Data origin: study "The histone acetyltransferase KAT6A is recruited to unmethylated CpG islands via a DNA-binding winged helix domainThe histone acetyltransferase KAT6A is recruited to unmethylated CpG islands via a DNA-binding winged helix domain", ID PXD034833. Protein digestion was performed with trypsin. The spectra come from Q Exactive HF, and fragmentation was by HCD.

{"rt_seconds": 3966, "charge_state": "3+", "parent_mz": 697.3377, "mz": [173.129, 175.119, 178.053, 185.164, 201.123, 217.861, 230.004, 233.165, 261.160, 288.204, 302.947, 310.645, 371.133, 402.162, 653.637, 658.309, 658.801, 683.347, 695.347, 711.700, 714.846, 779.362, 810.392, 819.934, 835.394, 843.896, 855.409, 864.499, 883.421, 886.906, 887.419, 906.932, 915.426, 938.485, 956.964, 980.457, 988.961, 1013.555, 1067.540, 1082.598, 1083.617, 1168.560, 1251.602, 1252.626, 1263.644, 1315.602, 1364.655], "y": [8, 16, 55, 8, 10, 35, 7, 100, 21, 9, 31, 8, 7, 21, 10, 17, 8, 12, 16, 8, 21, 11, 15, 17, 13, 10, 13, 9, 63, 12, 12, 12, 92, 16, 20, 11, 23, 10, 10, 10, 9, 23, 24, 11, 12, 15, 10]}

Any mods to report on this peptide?
Yes, record oxidation on M8.

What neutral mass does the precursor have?
Result 2088.991 Da; calc: (m/z − 1.00728) × 3.

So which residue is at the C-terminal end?
It is arginine (R).

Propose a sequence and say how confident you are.
LFGSQEIM[Oxidation]TEKDMELFR (almost certain, 99%)

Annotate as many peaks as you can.
y1 at 175.119; a2 at 233.165; b2 at 261.160; int GSQE at 402.162; y10(2+) at 658.309; y5 at 695.347; y11(2+) at 714.846; y12(2+) at 779.362; y6 at 810.392; y15-CH4SO(2+) at 883.421; y14(2+) at 886.906; y15(2+) at 915.426; y7 at 938.485; y16-CH4SO(2+) at 956.964; y16-NH3(2+) at 980.457; y16(2+) at 988.961; y8 at 1067.540; y9 at 1168.560; y10-CH4SO at 1251.602; y10 at 1315.602

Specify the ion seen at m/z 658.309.
The m/z 658.309 peak is y10(2+), meaning the last 10 residues (MTEKDMELFR), charge 2+.

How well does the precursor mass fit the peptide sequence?
The expected m/z is 697.3359, making the error +2.5 ppm.

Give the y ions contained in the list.
y1, y5, y6, y7, y8, y9, y10, y11, y12, y14, y15 and y16.